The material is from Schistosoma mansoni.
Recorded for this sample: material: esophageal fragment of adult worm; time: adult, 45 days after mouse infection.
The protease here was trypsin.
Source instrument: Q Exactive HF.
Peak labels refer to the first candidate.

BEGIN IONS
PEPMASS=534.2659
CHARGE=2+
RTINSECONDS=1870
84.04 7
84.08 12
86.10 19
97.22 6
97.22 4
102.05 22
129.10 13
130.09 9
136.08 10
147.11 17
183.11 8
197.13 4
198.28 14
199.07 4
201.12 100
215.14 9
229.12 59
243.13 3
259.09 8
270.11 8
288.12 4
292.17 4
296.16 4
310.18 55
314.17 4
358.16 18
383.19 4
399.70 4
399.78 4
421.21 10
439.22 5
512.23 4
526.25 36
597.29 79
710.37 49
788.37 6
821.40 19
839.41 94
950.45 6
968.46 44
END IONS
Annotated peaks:
147.11,y1 +K
310.18,y2 +Y
439.22,y3 +E
526.25,y4 +S
597.29,y5 +A
710.37,y6 +I
839.41,y7 +E
968.46,y8 +E
229.12,b2 +VE
358.16,b3 +E
129.10,y1-H2O
130.09,y1-NH3
292.17,y2-H2O
421.21,y3-H2O
821.40,y7-H2O
950.45,y8-H2O
201.12,a2
215.14,int. EI-CO
243.13,int. EI
259.09,int. EE
270.11,int. ASE-H2O
288.12,int. ASE
296.16,int. EIA-H2O
314.17,int. EIA
84.04,E-H2O immonium
84.08,K-NH3 immonium
86.10,L/I immonium
102.05,E immonium
136.08,Y immonium
Rank 1: VEEIASEYK
Match confidence: 99%
PTMs: none; Formula: C47H74N10O18; Calculated mass: 1066.5183 Da; Matched intensity: 92%; Protein match: Putative alpha-actinin (G4VBW4); Residues: 574-582; Protein's organism: Schistosoma mansoni